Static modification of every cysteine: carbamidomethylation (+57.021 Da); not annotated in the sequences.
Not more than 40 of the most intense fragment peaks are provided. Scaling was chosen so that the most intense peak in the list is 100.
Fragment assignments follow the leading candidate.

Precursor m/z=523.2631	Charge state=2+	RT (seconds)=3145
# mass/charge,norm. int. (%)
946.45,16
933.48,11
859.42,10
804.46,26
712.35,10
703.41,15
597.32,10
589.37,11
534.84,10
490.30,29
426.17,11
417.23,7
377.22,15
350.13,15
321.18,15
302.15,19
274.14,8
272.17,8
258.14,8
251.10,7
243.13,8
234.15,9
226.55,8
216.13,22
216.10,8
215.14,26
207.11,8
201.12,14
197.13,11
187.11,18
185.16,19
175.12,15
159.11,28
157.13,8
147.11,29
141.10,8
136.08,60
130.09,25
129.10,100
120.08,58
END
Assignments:
120.08: imm. F
136.08: imm. Y
159.11: a2+
187.11: b2+
216.13: y2-H2O+
234.15: y2+
321.18: y3+
350.13: internal-SFD
417.23: y4-NH3+
426.17: internal-FDY
597.32: y5+
712.35: y6+
859.42: y7+
946.45: y8+
Peptide candidates:
- VSFDYISKS (99%)
Mods: none
Calculated mass: 1044.5128 Da
Bond coverage: 6 of 8
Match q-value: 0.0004
Organism: Fervidobacterium pennivorans
Precursor neutral mass: 1044.512 Da
Cleavage: one end was not made by the enzyme

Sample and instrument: The sample originates from Fervidobacterium pennivorans DSM 9078. Recorded for this sample: strain: DSM 9078; genome: CP003260. The protease here was trypsin. What were the spectra measured on? Orbitrap Exploris 480.